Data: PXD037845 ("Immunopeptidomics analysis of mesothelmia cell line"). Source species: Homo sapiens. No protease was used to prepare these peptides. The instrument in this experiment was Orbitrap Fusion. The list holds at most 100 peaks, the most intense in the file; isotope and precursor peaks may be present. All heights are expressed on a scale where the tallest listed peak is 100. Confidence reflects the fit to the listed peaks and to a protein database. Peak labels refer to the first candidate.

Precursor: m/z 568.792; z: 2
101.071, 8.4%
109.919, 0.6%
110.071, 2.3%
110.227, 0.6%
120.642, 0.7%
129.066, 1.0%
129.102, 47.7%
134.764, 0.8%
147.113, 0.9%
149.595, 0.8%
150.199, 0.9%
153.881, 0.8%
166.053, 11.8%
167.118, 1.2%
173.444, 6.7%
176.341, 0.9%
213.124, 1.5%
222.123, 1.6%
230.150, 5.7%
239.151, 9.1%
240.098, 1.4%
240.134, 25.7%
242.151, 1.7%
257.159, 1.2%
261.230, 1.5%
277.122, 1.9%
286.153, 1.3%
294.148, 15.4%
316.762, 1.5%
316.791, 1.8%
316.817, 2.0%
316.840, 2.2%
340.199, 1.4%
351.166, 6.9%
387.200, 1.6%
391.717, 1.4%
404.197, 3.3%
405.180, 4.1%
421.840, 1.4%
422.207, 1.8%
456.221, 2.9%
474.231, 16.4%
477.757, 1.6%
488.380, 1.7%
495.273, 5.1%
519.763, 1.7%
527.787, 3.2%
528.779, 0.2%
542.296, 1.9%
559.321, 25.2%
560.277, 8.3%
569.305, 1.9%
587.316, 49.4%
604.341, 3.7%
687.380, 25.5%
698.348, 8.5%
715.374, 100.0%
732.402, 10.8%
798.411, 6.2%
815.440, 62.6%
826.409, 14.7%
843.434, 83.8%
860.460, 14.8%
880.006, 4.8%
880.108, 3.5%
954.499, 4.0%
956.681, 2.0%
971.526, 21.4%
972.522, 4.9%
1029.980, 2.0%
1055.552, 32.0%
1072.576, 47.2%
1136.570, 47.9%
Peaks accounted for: 166.053 y1 +M[Oxidation], 294.148 y2 +K, 422.207 y3 +Q, 286.153 b2 +RE, 387.200 b3 +T, 474.231 b4 +S, 587.316 b5 +L, 715.374 b6 +Q, 843.434 b7 +Q, 971.526 b8 +K, 230.150 y2-CH4SO, 277.122 y2-NH3, 404.197 y3-H2O, 405.180 y3-NH3, 456.221 b4-H2O, 698.348 b6-NH3, 826.409 b7-NH3, 954.499 b8-NH3, 477.757 b8-NH3 2+, 559.321 a5, 687.380 a6, 815.440 a7, 560.277 parent-NH3 2+, 1136.570 parent, 242.151 int. LQ, 257.159 int. QK, 101.071 imm(Q), 972.522 b8 M+1
First choice: RETSLQQKM[Oxidation], 99%
Mods: oxidation on M9 | Backbone bonds with an ion: 7 of 8 | Precursor neutral mass: 1135.569 Da